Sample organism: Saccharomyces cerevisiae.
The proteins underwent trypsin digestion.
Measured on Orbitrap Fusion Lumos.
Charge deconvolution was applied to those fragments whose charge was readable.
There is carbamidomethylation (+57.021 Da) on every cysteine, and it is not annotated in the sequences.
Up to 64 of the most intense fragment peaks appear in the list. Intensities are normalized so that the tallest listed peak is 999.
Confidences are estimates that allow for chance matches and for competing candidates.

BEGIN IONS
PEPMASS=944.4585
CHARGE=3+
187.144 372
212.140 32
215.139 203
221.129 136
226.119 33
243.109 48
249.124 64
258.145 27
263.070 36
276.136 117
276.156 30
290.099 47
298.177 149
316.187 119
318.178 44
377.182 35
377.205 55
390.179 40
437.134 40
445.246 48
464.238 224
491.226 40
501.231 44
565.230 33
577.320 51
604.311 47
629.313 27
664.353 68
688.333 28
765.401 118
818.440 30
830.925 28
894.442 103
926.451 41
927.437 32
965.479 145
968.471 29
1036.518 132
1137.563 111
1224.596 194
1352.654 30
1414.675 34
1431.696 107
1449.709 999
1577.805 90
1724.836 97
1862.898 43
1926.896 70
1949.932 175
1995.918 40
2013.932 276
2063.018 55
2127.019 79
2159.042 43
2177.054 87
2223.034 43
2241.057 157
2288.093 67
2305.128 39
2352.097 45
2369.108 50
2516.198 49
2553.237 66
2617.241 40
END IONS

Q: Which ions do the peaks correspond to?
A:
y14: 1449.709
a2: 187.144
y19: 2013.932
y4: 464.238
b2: 215.139
y12: 1224.596
y19-CH4SO: 1949.932
y21: 2241.057
b3-H2O: 298.177
y9: 965.479
int TF-CO: 221.129
y10: 1036.518
b3: 316.187
y7: 765.401
int FQ: 276.136
y11: 1137.563
y14-H2O: 1431.696
y8: 894.442
y16: 1724.836
y15: 1577.805
y21-CH4SO: 2177.054
y20: 2127.019
y18: 1926.896
y6: 664.353
y24-CH4SO: 2553.237
int TF: 249.124
y3: 377.205
y20-CH4SO: 2063.018
y5: 577.320
y22: 2369.108
y23: 2516.198
int QN: 243.109
b4-H2O: 445.246
int SSD: 290.099
y22-NH3: 2352.097
y18-CH4SO: 1862.898
y21-H2O: 2223.034
int TFQN: 491.226
y19-H2O: 1995.918
y24: 2617.241
int SSDM(ox): 437.134
int FQN: 390.179
y22-CH4SO: 2305.128
int DM(ox): 263.070
int TFQ: 377.182
int PQ: 226.119
b7: 818.440
y2: 276.156
y13: 1352.654
b6-NH3: 688.333
y2-H2O: 258.145

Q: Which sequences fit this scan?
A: TLTFQNISSDM(ox)KPQSTAAETSISTEK 99%